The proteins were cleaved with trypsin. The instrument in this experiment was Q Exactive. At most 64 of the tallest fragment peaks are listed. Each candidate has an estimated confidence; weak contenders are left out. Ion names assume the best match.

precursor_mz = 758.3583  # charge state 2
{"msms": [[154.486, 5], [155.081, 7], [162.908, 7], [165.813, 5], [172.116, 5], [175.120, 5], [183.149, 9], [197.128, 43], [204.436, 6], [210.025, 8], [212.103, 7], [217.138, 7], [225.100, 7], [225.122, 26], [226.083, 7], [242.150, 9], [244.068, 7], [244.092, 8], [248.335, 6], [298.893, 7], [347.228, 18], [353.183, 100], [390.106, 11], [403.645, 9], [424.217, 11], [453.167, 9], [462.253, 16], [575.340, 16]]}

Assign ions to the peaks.
a2 197.13; b2 225.12; internal-IQ 242.15; y3 347.23; b3 353.18; internal-NC[+57.0215]D 390.11; b4 424.22; y4 462.25; y5 575.34

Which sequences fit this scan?
[-17.0265]-QIQAQNC[+57.0215]DIDSLK
Probability: 0.99